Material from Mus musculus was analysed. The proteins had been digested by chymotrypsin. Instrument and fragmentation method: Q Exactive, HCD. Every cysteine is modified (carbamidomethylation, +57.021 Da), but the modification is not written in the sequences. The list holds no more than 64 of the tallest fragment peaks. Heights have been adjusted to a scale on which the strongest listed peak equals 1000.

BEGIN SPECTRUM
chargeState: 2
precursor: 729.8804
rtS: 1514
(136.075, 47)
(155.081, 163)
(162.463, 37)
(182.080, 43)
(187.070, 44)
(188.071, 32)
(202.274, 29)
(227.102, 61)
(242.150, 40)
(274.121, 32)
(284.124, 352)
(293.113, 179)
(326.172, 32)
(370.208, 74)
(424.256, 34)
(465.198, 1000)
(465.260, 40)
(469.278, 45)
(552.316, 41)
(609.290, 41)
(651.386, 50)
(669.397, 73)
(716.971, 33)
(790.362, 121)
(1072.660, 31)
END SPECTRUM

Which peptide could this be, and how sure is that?
1. LQQVSLPEVPGEY, 99%

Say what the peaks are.
immonium Y at 136.08, int(PG) at 155.08, y1 at 182.08, int(GE) at 187.07, int(PE) at 227.10, b2 at 242.15, int(PGE) at 284.12, y2-H2O at 293.11, int(PEV) at 326.17, b3 at 370.21, y4 at 465.20, b4 at 469.28, int(PEVPGE) at 609.29, b6-H2O at 651.39, b6 at 669.40, y7 at 790.36